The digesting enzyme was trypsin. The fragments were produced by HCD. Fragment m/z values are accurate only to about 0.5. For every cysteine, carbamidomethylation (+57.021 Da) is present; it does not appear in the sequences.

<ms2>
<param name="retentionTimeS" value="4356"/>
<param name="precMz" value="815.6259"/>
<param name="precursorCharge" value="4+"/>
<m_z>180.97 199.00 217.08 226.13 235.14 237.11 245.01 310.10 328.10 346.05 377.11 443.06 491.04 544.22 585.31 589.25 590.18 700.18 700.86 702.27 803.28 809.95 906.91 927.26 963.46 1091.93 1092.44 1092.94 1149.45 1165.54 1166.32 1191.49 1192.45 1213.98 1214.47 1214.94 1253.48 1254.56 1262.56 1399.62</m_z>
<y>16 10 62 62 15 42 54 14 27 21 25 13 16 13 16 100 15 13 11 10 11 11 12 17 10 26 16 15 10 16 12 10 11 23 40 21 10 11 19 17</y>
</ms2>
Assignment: DETYVPKPFDGESFTFHADICTLPDTEK 99%
Modified residues: only the fixed ones | Chemical formula: C146H211N33O50S | Theoretical neutral mass: 3258.4703 Da | Cleavages seen: 14 of 27 | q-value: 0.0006 | Termini: one end was not made by the enzyme
Peaks accounted for: 217.08 [a2], 245.01 [b2], 328.10 [b3-H2O], 346.05 [b3], 377.11 [y3], 491.04 [b4-H2O], 589.25 [y5], 702.27 [y6], 803.28 [y7], 809.95 [y21+++], 963.46 [y8], 1091.93 [y19++], 1149.45 [b20++], 1165.54 [y20++], 1191.49 [y10], 1192.45 [b10], 1214.47 [y21++], 1262.56 [y11], 1399.62 [y12]